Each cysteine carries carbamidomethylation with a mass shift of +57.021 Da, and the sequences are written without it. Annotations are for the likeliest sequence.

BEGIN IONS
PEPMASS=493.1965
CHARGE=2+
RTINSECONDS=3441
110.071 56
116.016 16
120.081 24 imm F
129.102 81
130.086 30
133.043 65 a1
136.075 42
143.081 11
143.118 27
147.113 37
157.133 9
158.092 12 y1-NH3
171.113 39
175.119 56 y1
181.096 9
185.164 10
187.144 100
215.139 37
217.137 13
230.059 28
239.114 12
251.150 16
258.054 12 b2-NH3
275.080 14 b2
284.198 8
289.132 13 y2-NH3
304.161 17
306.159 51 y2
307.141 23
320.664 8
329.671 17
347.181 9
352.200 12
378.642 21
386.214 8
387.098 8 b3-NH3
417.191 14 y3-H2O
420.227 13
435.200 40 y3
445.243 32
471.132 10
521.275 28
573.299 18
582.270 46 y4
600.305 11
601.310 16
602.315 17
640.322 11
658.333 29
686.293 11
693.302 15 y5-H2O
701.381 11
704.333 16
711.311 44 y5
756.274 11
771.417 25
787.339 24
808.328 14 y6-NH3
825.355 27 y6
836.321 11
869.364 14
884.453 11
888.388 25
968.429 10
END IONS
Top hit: CNEFEMR
Confidence in the match: 99%
Theoretical neutral mass: 984.3793 Da | Mass error: -0.9 ppm | Explained intensity: 30% | Bonds covered: 6 of 6 | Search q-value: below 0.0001 | Protein's organism: Mus musculus
Another precursor seems to contribute: TLLHTLCK (2+), giving y1 147.11, b2 215.14, y2 307.14, y3 420.23, y4 521.28, y5 658.33, y6 771.42

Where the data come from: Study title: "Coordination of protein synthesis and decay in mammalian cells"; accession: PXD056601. The sample derives from Mus musculus. Proteins were subjected to digestion with trypsin. Tandem mass spectra were obtained on Orbitrap Exploris 480 by means of HCD fragmentation.